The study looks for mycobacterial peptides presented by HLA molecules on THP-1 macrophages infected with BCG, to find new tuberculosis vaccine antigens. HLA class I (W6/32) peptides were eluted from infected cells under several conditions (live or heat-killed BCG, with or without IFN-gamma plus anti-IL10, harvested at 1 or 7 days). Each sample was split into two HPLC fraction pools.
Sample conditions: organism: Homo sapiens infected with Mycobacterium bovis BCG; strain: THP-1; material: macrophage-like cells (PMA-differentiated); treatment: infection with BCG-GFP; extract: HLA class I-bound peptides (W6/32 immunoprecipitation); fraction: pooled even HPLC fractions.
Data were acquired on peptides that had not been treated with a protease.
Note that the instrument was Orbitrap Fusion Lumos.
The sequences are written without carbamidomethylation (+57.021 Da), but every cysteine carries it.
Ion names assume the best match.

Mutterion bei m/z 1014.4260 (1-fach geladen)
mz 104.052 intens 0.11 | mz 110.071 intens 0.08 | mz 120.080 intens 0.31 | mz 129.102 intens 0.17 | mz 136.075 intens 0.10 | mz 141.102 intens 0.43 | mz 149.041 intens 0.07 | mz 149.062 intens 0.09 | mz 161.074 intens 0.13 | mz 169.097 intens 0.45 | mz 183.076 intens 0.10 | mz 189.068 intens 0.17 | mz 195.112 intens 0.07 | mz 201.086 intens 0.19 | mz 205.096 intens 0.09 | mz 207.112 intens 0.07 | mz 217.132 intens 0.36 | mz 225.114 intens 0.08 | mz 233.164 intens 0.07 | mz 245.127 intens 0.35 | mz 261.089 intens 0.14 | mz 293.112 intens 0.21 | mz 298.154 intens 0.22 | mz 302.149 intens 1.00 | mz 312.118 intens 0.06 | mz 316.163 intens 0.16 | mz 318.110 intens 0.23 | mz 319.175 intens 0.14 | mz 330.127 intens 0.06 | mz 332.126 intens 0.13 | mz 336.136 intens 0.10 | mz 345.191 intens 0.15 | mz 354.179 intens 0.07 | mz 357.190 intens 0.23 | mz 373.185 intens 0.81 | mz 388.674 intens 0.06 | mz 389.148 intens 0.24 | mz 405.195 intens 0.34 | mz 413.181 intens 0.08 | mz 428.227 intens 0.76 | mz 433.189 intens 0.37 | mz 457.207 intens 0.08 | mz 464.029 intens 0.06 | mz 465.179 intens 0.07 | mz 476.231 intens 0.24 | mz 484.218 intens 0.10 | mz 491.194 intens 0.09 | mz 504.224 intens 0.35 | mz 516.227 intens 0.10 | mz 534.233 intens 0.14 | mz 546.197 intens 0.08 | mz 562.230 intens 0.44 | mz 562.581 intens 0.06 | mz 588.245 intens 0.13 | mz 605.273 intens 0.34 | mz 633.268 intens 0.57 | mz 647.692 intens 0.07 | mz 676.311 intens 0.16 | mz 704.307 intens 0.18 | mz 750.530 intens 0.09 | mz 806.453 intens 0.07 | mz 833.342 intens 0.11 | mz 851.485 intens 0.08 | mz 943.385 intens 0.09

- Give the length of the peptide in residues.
  9 residues long.

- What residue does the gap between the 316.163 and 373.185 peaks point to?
  The peaks are 57.022 apart, matching glycine (G) with residue mass 57.021.

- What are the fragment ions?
  y8 at 943.385; b2 at 169.097; b3 at 316.163; b4 at 373.185; b5 at 504.224; b6 at 633.268; b7 at 704.307; b8 at 833.342; y2-H2O at 293.112; a2 at 141.102; a4 at 345.191; a5 at 476.231; a6 at 605.273; a7 at 676.311; int. PFG at 302.149; int. EAE-H2O at 312.118; int. GME at 318.110; int. EAE at 330.127; int. MEA at 332.126; int. FGM at 336.136; int. GMEA at 389.148; int. PFGM at 433.189; int. FGME at 465.179; int. PFGME at 562.230; immonium M at 104.052; immonium F at 120.080; immonium Y at 136.075

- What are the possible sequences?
  APFGMEAEY (confidence 99%)

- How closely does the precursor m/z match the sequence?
  We calculate m/z 1014.4237, so the error is +2.3 ppm.

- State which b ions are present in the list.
  b2, b3, b4, b5, b6, b7 and b8.